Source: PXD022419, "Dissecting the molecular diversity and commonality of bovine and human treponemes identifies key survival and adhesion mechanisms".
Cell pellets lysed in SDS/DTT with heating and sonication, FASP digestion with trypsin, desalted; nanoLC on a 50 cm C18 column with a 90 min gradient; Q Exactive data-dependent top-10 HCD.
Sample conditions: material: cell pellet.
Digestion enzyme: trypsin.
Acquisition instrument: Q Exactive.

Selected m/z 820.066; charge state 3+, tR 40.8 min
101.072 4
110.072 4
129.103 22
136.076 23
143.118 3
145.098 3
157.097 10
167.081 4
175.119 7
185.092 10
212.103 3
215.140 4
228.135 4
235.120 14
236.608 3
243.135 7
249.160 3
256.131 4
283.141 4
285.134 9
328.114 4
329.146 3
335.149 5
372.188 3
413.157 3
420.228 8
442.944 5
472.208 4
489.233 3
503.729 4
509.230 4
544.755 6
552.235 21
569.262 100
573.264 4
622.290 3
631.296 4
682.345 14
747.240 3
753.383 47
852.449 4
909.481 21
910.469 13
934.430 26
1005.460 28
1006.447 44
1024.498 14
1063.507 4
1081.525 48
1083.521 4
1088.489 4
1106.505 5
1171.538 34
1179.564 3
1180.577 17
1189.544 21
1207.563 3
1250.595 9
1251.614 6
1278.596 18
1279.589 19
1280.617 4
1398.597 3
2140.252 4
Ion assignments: 175.119 [y1 +R]; 335.149 [y2 +C[+57.0215]]; 472.208 [y3 +H]; 236.608 [y3++]; 569.262 [y4 +P]; 285.134 [y4++]; 682.345 [y5 +I]; 753.383 [y6 +A]; 852.449 [y7 +V]; 909.481 [y8 +G]; 1024.498 [y9 +D]; 1081.525 [y10 +G]; 1180.577 [y11 +V]; 1251.614 [y12 +A]; 157.097 [b2 +GV]; 934.430 [b8]; 1005.460 [b9 +A]; 1106.505 [b10 +T]; 1207.563 [b11 +T]; 1278.596 [b12 +A]; 552.235 [y4-NH3]; 1063.507 [y10-H2O]; 1088.489 [b10-H2O]; 544.755 [b10-H2O++]; 1189.544 [b11-H2O]; 631.296 [b12-NH3++]; 129.103 [a2]; 1179.564 [a11]; 1250.595 [a12]; 228.135 [internal AVG]; 235.120 [internal PH]; 329.146 [internal VGDG]; 110.072 [Imm-H]; 136.076 [Imm-Y]; 1279.589 [b12 isotope]
Assignment: GVYAREEEATTAVGDGVAIPHC[+57.0215]R - very strong, 99%
Molecular formula: C103H164N32O36S
Matched intensity: 73%
Backbone bonds with an ion: 16 of 22
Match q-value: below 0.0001
Order not shown by the fragments: G1-V2, Y3-E8